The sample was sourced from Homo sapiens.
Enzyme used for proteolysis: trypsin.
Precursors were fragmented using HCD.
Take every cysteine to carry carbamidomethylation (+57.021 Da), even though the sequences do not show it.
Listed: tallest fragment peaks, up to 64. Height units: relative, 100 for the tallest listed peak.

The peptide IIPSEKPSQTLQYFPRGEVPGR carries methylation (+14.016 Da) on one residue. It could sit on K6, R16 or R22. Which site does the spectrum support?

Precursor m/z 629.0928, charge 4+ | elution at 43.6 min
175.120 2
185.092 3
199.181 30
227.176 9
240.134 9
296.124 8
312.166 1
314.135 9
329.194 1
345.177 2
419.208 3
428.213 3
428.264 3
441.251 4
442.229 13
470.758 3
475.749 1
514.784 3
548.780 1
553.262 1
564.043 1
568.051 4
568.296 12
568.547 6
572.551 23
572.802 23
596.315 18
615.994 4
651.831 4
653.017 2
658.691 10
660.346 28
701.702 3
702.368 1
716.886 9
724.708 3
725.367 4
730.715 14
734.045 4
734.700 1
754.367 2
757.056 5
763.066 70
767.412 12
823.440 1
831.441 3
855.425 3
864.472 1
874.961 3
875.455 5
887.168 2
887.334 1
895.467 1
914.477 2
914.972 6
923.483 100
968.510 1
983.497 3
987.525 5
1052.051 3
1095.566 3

Fits R16, not R22: y1 at 175.120, y4 at 428.264 and b17+++ at 653.017. The ion evidence from y11++ at 660.346, y13++ at 767.412 and y16++ at 923.483 matches a modified R16 and not a modification on K6. Position of the modification: R16. Written out: IIPSEKPSQTLQYFPR(me)GEVPGR.

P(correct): 99%
What each peak is: 175.120 [y1] | 329.194 [y3] | 428.264 [y4] | 441.251 [y8++] | 514.784 [y9++] | 596.315 [y10++] | 660.346 [y11++] | 716.886 [y12++] | 767.412 [y13++] | 831.441 [y14++] | 874.961 [y15++] | 923.483 [y16++] | 615.994 [y16+++] | 987.525 [y17++] | 658.691 [y17+++] | 1052.051 [y18++] | 701.702 [y18+++] | 1095.566 [y19++] | 730.715 [y19+++] | 763.066 [y20+++] | 572.551 [y20++++] | 227.176 [b2] | 653.017 [b17+++] | 312.166 [y3-NH3] | 864.472 [y8-NH3] | 651.831 [y11-NH3++] | 914.477 [y16-H2O++] | 914.972 [y16-NH3++] | 199.181 [a2] | 185.092 [internal PS] | 296.124 [internal PSE-H2O] | 314.135 [internal PSE] | 345.177 [internal SEK] | 442.229 [internal PSEK] | 572.802 [y20++++ iso1] | 875.455 [y15++ iso1]